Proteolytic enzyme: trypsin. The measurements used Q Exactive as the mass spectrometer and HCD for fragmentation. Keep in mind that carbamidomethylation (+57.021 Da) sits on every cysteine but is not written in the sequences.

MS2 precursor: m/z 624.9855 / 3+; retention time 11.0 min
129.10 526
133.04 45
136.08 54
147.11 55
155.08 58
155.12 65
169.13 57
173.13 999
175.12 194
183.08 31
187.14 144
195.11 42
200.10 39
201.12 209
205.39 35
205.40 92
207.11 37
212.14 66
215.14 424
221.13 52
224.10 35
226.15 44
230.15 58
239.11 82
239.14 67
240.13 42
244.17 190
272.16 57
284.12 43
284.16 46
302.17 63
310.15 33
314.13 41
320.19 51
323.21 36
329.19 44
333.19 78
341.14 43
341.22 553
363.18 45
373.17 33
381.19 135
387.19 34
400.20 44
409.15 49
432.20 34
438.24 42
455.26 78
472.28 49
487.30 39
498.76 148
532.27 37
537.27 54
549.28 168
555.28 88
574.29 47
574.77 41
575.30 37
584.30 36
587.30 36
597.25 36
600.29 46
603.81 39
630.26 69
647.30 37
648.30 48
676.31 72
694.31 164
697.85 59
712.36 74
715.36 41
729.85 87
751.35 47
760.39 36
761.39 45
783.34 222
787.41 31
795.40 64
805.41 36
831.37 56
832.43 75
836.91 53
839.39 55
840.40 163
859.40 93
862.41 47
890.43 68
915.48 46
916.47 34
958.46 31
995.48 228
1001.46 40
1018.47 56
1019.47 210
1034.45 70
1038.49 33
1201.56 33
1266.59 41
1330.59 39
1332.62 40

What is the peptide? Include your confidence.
{"TVTIKEDQVM(+15.99)QQ(+0.98)NPPK": 0.85, "TVTIKEDQVM(+15.99)Q(+0.98)QNPPK": 0.10}

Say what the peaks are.
147.11 = y_1, 244.17 = y_2, 341.22 = y_3, 455.26 = y_4, 584.30 = y_5, 712.36 = y_6, 859.40 = y_7, 958.46 = y_8, 1201.56 = y_10, 1330.59 = y_11, 729.85 = y_12(2+), 836.91 = y_14(2+), 201.12 = b_2, 302.17 = b_3, 787.41 = b_7, 915.48 = b_8, 129.10 = y_1-H2O, 226.15 = y_2-H2O, 323.21 = y_3-H2O, 438.24 = y_4-NH3, 795.40 = y_7-CH4SO, 1266.59 = y_11-CH4SO, 697.85 = y_12-CH4SO(2+), 284.16 = b_3-H2O, 173.13 = a_2, 341.14 = int. Q(+0.98)NP, 373.17 = int. KED, 472.28 = int. TIKE

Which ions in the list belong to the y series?
y1, y2, y3, y4, y5, y6, y7, y8, y10, y11, y12 and y14.

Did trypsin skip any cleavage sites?
The peptide has 1, after K5.

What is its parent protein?
Myosin-6 (Myh6, Q02566), residues 68 to 83.

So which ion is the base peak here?
The ion observed at m/z 173.13 is a_2. It represents the first 2 residues (TV), charge 1+, minus CO.